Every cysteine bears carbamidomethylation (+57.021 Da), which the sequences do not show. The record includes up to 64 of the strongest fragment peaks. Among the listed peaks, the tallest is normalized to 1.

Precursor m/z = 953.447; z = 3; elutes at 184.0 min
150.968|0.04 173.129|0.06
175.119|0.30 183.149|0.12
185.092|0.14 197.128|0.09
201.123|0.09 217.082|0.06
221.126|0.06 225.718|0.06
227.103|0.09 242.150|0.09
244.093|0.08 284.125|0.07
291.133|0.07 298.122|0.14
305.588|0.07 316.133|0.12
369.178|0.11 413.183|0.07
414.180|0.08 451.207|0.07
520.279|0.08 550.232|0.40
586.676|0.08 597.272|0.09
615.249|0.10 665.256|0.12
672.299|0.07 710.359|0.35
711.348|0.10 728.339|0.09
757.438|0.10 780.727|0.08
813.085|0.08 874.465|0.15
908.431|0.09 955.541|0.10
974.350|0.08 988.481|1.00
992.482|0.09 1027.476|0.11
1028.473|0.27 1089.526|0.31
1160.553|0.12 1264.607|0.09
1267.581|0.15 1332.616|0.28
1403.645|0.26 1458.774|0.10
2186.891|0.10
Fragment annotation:
mz,ion
175.119,y1
550.232,y4
665.256,y5
988.481,y8
1089.526,y9
1160.553,y10
1332.616,y12
1403.645,y13
185.092,b2
369.178,b4
597.272,b6
710.359,b7
1027.476,b10
908.431,b9-H2O
173.129,int. SI-CO
201.123,int. SI
217.082,int. ES
242.150,int. IAG
244.093,int. AGD
298.122,int. SPM-H2O
316.133,int. SPM
413.183,int. PSPM
Peptide call: PSPSPMIESTPMSIAGDATPLLDEMDR
Confidence in the match: 99%
Modifications: none
Formula: C120H196N30O44S3
Intensity explained: 62%
Cleavages seen: 13 of 26
Source protein: Transcription elongation factor SPT6 (SUPT6H, Q7KZ85)
Protein positions: 1700-1726
Organism: Homo sapiens

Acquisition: The material is from Homo sapiens. The sample: strain: HEK-293; material: cells; method: Q Exactive shotgun LC-MS/MS. Digested with trypsin. Fragmentation was carried out by HCD.